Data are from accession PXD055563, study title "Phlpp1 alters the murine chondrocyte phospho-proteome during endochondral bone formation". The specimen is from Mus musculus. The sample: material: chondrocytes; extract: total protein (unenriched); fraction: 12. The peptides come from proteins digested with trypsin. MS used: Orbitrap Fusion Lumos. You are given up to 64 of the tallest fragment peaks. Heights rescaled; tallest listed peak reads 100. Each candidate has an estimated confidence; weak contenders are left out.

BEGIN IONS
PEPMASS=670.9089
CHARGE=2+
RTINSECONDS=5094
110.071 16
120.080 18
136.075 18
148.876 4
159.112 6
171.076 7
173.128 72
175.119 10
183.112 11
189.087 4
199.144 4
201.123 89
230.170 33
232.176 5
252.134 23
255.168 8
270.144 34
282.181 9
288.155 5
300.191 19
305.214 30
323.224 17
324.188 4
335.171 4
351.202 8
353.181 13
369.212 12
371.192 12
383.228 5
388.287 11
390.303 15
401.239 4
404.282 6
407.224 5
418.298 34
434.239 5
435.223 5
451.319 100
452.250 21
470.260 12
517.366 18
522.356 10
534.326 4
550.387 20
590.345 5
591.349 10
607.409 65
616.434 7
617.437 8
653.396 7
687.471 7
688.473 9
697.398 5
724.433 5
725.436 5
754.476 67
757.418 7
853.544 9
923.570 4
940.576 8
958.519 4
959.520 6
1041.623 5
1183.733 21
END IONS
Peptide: TVVTSVFGVK[TMTpro] (prob. 99%)
Modified residues: a TMTpro tag on K10
Precursor mass error: -0.3 ppm
Intensity explained: 58%
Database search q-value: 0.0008
Measured neutral mass: 1339.803 Da
Residues whose order the peaks leave open: T1-V2
Peak identities: y1 451.319, y2 550.387, y3 607.409, y4 754.476, y5 853.544, y6 940.576, y7 1041.623, b2 201.123, b3 300.191, b4 401.239, b2-H2O 183.112, b3-H2O 282.181, b4-H2O 383.228, b5-H2O 470.260, a2 173.128, internal TS-H2O 171.076, internal TS 189.087, internal VV 199.144, internal VTS-H2O 270.144, internal VTS 288.155, internal TSVF 435.223, Imm-F 120.080, cleaved tag 305.214